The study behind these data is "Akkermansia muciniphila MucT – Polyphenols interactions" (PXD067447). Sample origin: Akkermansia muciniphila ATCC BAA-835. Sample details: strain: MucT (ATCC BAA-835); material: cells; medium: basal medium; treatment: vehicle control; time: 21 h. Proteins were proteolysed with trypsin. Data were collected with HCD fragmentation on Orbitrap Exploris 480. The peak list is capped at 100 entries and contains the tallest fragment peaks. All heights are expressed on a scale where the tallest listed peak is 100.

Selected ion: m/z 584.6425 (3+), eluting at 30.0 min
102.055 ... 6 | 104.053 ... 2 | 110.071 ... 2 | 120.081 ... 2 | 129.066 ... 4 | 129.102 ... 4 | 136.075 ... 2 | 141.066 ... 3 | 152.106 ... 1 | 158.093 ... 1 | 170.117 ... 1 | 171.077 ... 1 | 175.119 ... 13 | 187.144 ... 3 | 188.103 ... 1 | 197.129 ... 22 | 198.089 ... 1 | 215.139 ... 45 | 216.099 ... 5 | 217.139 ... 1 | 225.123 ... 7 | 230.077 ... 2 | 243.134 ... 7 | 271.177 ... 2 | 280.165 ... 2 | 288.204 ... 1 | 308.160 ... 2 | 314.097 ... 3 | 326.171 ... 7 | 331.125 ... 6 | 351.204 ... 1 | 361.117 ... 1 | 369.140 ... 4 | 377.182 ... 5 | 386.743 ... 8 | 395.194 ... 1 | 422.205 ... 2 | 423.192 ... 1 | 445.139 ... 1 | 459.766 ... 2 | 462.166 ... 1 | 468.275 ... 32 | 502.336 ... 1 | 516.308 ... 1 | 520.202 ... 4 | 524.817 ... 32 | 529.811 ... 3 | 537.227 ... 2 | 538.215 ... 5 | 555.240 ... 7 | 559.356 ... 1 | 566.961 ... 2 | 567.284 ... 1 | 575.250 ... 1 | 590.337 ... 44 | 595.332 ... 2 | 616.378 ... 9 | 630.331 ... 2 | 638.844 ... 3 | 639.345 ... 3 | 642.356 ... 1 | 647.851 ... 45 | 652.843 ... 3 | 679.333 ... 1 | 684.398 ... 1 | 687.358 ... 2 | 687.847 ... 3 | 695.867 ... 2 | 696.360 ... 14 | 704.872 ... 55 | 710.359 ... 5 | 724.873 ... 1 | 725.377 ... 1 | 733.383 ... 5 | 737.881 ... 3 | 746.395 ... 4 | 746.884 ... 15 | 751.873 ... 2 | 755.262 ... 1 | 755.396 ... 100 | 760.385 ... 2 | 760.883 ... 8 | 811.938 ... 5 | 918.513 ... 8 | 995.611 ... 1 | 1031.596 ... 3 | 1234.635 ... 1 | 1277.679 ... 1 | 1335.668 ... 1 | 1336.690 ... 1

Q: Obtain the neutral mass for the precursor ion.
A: Neutral mass = 3 × (m/z − 1.00728) = 1750.906 Da.

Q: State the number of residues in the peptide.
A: Peptide length = 15 residues.

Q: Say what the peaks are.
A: 175.12 is y1 +R; 288.20 is y2 +L; 502.34 is y4 +TL; 559.36 is y5 +G; 616.38 is y6 +G; 386.74 is y7++ +R; 468.28 is y8++ +Y; 524.82 is y9++ +I; 590.34 is y10++ +M; 647.85 is y11++ +D; 704.87 is y12++ +N; 755.40 is y13++ +T; 811.94 is y14++ +L; 243.13 is b2 +EL; 158.09 is y1-NH3; 271.18 is y2-NH3; 918.51 is y8-NH3; 459.77 is y8-NH3++; 1031.60 is y9-NH3; 516.31 is y9-NH3++; 638.84 is y11-H2O++; 695.87 is y12-H2O++; 696.36 is y12-NH3++; 746.40 is y13-H2O++; 746.88 is y13-NH3++; 225.12 is b2-H2O; 326.17 is b3-H2O; 555.24 is b5-H2O; 102.06 is a1; 215.14 is a2; 188.10 is int(TN-CO); 198.09 is int(TN-H2O); 216.10 is int(TN); 230.08 is int(ND); 331.13 is int(TND); 361.12 is int(NDM); 462.17 is int(TNDM); 104.05 is immonium M; 136.08 is immonium Y; 639.35 is y11-H2O++ 13C

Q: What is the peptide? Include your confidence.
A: ELTNDMIYRGGTLLR 99%

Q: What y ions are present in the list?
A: y1, y2, y4, y5, y6, y7, y8, y9, y10, y11, y12, y13 and y14.

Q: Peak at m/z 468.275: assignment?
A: m/z 468.275 represents y8++, namely the last 8 residues (YRGGTLLR), charge 2+.